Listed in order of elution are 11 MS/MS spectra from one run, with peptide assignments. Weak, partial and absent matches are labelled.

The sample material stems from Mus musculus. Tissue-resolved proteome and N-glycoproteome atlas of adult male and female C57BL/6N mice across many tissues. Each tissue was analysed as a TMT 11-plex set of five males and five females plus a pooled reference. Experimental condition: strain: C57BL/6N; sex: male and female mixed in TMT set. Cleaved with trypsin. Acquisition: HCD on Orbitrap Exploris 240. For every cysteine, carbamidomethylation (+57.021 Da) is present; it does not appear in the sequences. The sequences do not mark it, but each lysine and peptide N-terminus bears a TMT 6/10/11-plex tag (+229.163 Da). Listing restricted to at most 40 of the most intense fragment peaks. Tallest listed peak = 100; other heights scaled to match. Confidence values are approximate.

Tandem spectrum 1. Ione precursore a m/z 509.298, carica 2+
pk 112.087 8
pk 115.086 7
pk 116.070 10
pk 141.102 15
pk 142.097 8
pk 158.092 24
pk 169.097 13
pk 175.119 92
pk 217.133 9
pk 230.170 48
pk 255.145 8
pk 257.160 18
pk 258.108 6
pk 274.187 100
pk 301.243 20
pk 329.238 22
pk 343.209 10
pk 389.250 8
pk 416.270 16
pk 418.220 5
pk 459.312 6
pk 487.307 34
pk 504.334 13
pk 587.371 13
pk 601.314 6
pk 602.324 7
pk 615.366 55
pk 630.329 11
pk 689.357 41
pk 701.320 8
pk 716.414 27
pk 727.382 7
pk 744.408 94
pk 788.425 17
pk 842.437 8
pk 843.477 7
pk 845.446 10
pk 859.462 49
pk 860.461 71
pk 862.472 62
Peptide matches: {"VSAQEVR": "99%"}
Chemical formula: C40[13C]4H77N12[15N]O14; Theoretical neutral mass: 1016.5817 Da; Protein: Ezrin (Ezr, P26040)
Fragment ions: immonium R-NH3 = 112.087 | y1-NH3 = 158.092 | y1 = 175.119 | whole tag = 230.170 | y2-NH3 = 257.160 | int QE = 258.108 | y2 = 274.187 | a1 = 301.243 | b1 = 329.238 | b2 = 416.270 | a3 = 459.312 | b3 = 487.307 | a4 = 587.371 | y5 = 602.324 | b4 = 615.366 | y6 = 689.357 | a5 = 716.414 | b5-NH3 = 727.382 | b5 = 744.408 | b6 = 843.477

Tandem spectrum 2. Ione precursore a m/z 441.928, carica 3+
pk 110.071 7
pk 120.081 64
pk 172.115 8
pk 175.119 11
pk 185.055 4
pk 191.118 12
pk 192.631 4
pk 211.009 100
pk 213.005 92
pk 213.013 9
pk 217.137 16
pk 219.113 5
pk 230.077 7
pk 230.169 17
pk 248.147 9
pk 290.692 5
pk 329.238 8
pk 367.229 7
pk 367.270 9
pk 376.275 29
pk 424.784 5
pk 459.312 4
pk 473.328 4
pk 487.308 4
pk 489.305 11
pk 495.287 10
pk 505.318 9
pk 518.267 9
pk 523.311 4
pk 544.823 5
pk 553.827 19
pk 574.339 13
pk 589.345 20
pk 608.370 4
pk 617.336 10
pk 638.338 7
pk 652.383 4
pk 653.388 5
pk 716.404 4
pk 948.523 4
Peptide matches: {"HQLVVGSQAR": "90%"}
Chemical formula: C54[13C]4H99N18[15N]O16; Theoretical neutral mass: 1322.7622 Da; Protein: Urocanate hydratase (Uroc1, Q8VC12)
Fragment ions: immonium H = 110.071 | y1 = 175.119 | whole tag = 230.169 | b2^2 = 248.147 | b1 = 367.229 | b2 = 495.287 | y5 = 518.267 | b3 = 608.370 | y6 = 617.336 | y7 = 716.404

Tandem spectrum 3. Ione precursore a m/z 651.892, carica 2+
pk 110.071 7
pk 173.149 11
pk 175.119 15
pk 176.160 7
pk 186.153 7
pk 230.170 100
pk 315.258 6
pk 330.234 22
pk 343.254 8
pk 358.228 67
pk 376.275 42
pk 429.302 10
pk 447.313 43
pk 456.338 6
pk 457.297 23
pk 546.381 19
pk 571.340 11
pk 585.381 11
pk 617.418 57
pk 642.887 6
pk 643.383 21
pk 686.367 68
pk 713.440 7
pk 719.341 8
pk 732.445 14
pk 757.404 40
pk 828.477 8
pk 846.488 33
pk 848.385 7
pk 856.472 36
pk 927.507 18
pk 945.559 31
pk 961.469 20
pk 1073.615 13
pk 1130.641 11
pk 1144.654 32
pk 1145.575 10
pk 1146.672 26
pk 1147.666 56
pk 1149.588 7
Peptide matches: {"QVNDAVAK": "99%"}
Chemical formula: C51[13C]8H101N13[15N]2O17; Theoretical neutral mass: 1301.7709 Da; Protein: Succinate-semialdehyde dehydrogenase, mitochondrial (Aldh5a1, Q8BWF0)
Fragment ions: whole tag = 230.170 | a1 = 330.234 | b1 = 358.228 | y1 = 376.275 | a2 = 429.302 | y2 = 447.313 | b2 = 457.297 | y3 = 546.381 | b3 = 571.340 | y4 = 617.418 | p-H2O^2 = 642.887 | p-NH3^2 = 643.383 | b4 = 686.367 | y5 = 732.445 | b5 = 757.404 | y6-H2O = 828.477 | y6 = 846.488 | b6 = 856.472 | b7 = 927.507 | y7 = 945.559

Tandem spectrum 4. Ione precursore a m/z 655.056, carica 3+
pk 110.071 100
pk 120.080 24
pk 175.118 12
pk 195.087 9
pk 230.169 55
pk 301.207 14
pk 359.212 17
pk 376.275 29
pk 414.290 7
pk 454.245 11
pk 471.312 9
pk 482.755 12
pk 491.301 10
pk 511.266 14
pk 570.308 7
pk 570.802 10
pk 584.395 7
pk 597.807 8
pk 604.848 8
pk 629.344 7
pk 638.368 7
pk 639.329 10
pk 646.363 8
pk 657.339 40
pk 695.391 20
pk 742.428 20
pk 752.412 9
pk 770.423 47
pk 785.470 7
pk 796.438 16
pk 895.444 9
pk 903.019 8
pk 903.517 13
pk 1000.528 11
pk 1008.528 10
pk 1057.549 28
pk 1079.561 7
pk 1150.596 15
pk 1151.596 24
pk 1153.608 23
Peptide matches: {"LADKVNSSWQK": "60%"}
Fragment ions: whole tag = 230.169 | y1 = 376.275 | b2 = 414.290
Further peaks fit a co-eluting peptide: EPNSLHGGFTGFDK (3+), giving y2 = 491.301 | b3 = 570.308 | y3 = 638.368 | b4 = 657.339 | y4 = 695.391 | b5 = 770.423 | y5 = 796.438 | y7 = 1000.528 | y8 = 1057.549

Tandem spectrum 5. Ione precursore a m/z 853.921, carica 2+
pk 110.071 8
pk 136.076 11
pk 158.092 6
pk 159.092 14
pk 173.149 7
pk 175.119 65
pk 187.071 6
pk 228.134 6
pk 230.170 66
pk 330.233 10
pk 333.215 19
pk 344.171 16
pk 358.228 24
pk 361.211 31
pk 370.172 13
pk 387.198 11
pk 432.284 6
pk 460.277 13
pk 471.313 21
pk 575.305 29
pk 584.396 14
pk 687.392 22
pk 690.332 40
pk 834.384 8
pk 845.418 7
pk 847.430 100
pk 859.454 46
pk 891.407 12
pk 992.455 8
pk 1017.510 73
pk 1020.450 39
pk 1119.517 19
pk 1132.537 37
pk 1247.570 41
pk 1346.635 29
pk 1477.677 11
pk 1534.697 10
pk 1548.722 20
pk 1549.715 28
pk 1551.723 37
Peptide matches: {"MVDDGSGEVQVWR": "99%"}
Chemical formula: C70[13C]4H116N19[15N]O24S; Theoretical neutral mass: 1705.8297 Da; Protein: Villin-1 (Vil1, Q62468)
Fragment ions: y1-NH3 = 158.092 | immonium W = 159.092 | y1 = 175.119 | int GE = 187.071 | int VQ = 228.134 | whole tag = 230.170 | a1 = 333.215 | y2-NH3 = 344.171 | b1 = 361.211 | a2 = 432.284 | b2 = 460.277 | b3 = 575.305 | y5 = 687.392 | b4 = 690.332 | b6 = 834.384 | b7 = 891.407 | a8 = 992.455 | y9 = 1017.510 | b8 = 1020.450 | b9 = 1119.517 | y10 = 1132.537 | b10 = 1247.570 | b11 = 1346.635

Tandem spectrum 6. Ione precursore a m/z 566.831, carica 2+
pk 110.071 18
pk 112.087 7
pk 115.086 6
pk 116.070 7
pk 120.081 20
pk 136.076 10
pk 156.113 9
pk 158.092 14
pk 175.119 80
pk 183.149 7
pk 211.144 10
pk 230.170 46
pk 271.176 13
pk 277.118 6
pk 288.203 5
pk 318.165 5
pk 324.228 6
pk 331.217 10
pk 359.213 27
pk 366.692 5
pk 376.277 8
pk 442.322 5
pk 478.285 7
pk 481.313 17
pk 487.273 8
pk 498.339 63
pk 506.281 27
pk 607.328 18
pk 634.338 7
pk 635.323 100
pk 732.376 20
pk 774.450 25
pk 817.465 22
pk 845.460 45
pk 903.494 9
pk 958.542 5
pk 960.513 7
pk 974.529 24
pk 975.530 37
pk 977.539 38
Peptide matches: {"EFEPLLR": "99%"}
Chemical formula: C50[13C]4H86N11[15N]O14; Theoretical neutral mass: 1131.6491 Da
Fragment ions: immonium R-NH3 = 112.087 | immonium F = 120.081 | y1-NH3 = 158.092 | y1 = 175.119 | int PL-CO = 183.149 | int PL = 211.144 | whole tag = 230.170 | y2-NH3 = 271.176 | int FE = 277.118 | y2 = 288.203 | int PLL = 324.228 | a1 = 331.217 | b1 = 359.213 | a2 = 478.285 | y4-NH3 = 481.313 | y4 = 498.339 | b2 = 506.281 | a3 = 607.328 | b3 = 635.323 | b4 = 732.376 | y6 = 774.450 | a5 = 817.465 | b5 = 845.460 | b6 = 958.542

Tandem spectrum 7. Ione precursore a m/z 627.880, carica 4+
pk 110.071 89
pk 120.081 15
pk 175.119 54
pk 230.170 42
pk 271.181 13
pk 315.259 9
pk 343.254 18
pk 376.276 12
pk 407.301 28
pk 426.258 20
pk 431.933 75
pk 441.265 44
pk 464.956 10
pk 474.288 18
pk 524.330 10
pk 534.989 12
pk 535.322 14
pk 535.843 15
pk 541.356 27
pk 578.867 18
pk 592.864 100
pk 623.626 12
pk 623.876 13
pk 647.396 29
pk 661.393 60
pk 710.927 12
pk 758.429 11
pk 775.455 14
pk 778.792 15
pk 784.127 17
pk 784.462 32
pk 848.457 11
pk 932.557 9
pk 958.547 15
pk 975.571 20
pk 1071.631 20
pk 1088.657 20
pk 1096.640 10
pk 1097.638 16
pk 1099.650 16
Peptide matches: {"IIKPCNHVLSLSFPIRR": "99%"}
Chemical formula: C109[13C]8H196N30[15N]2O26S; Theoretical neutral mass: 2507.4928 Da; Protein: Glutamate dehydrogenase 1, mitochondrial (Glud1, P26443)
Fragment ions: immonium H = 110.071 | immonium F = 120.081 | y1 = 175.119 | whole tag = 230.170 | y4^2 = 271.181 | a1 = 315.259 | b1 = 343.254 | b3^2 = 407.301 | b7^3 = 441.265 | b8^3 = 474.288 | y4-NH3 = 524.330 | b5^2 = 535.843 | y4 = 541.356 | b6^2 = 592.864 | p-NH3^4 = 623.626 | p-NH3^4 iso1 = 623.876 | b7^2 = 661.393 | b8^2 = 710.927 | y6-NH3 = 758.429 | y6 = 775.455 | b16^3 = 778.792 | y14^2 = 848.457 | y8-NH3 = 958.547 | y8 = 975.571 | y9-NH3 = 1071.631 | y9 = 1088.657

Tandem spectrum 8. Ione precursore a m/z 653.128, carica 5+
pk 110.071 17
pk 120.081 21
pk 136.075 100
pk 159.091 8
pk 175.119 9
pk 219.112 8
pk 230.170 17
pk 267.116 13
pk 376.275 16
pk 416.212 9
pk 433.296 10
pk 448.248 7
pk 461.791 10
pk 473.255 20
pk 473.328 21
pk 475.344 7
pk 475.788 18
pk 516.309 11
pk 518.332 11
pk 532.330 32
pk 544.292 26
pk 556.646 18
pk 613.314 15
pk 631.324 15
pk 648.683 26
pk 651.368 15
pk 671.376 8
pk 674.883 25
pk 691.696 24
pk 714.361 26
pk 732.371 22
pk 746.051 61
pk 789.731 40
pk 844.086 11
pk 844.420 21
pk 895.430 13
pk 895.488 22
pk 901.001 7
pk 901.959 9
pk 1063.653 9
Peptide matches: {"DAGASTYMYEFEYRPSFVSAMRPK": "99%"}
Chemical formula: C142[13C]8H223N33[15N]2O42S2; Theoretical neutral mass: 3260.6040 Da; Protein: Carboxylesterase 1D (Ces1d, Q8VCT4)
Fragment ions: immonium F = 120.081 | immonium Y = 136.075 | whole tag = 230.170 | y1 = 376.275 | b3 = 473.255 | y2 = 473.328 | b4 = 544.292 | y12^3 = 556.646 | b5-H2O = 613.314 | b5 = 631.324 | y14^3 = 648.683 | y10^2 = 674.883 | y15^3 = 691.696 | b6-H2O = 714.361 | b6 = 732.371 | y16^3 = 746.051 | y17^3 = 789.731 | y18^3 = 844.086 | y18^3 iso1 = 844.420 | b7 = 895.430

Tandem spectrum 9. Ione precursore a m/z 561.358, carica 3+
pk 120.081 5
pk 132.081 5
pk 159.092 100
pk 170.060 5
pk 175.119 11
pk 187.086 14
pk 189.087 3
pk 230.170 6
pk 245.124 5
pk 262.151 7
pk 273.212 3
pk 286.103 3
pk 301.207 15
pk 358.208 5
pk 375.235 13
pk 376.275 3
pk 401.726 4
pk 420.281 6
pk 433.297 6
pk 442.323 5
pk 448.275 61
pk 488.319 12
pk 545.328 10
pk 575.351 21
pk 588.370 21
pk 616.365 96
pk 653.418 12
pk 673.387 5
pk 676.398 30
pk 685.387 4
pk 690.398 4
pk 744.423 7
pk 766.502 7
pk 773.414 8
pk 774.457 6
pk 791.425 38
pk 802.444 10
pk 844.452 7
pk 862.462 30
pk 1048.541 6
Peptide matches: {"IVPNILLEQGK": "90%"}
Chemical formula: C72[13C]8H138N16[15N]2O20; Theoretical neutral mass: 1681.0544 Da; Protein: Citrate synthase, mitochondrial (Cs, Q9CZU6)
Fragment ions: whole tag = 230.170 | y1 = 376.275 | y2 = 433.297 | b2 = 442.323 | b4 = 653.418 | y4 = 690.398 | b5 = 766.502

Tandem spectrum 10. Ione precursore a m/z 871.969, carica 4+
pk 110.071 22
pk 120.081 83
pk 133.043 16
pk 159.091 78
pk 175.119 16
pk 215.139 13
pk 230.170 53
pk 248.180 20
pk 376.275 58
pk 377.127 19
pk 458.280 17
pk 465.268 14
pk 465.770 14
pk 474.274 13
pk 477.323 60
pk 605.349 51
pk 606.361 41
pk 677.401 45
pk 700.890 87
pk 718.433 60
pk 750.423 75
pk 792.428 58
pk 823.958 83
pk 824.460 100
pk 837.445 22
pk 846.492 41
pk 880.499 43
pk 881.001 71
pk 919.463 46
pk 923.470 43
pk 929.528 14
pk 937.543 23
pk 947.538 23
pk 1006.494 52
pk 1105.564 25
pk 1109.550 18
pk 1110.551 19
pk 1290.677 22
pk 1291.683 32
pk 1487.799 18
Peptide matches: {"LRPLSYPQTDVFLICFSLVSPASFENVR": "90%"}
Chemical formula: C158[13C]4H251N38[15N]O44S; Theoretical neutral mass: 3483.8427 Da
Fragment ions: immonium F = 120.081 | immonium C(cam) = 133.043 | y1 = 175.119 | whole tag = 230.170 | b10^2 = 700.890 | b11^2 = 750.423 | b12^2 = 823.958 | b12^2 iso1 = 824.460 | b13^2 = 880.499 | b13^2 iso1 = 881.001 | y8 = 919.463 | y9 = 1006.494 | y10 = 1105.564
Further peaks fit a co-eluting peptide: EVFIQTLDDLTWMDAETK (3+), giving y1 = 376.275 | b2 = 458.280 | y2 = 477.323 | b3 = 605.349 | y3 = 606.361 | y4 = 677.401 | b4 = 718.433 | y5 = 792.428 | b5 = 846.492 | y6 = 923.470 | b6 = 947.538 | y7 = 1109.550 | b9 = 1290.677

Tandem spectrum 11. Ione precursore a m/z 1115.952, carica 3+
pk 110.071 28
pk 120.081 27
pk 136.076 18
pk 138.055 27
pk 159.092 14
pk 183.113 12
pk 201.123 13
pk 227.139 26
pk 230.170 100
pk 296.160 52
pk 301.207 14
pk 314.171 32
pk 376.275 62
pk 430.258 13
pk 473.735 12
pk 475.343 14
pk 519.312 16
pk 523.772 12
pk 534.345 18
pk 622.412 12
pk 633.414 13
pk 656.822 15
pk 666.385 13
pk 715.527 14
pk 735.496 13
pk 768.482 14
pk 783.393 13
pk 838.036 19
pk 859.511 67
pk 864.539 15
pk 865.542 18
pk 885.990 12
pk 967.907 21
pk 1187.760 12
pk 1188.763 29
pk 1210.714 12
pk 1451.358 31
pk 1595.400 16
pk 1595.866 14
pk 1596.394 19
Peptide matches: {"AFAFVTFADDKVAQSLCGEDLIIK": "90%"}
Chemical formula: C145[13C]12H248N31[15N]3O43S; Theoretical neutral mass: 3344.8299 Da; Protein: TAR DNA-binding protein 43 (Tardbp, Q921F2)
Fragment ions: immonium F = 120.081 | whole tag = 230.170 | b1 = 301.207 | y1 = 376.275 | b3 = 519.312 | b4 = 666.385 | y4 = 715.527 | b12^2 = 885.990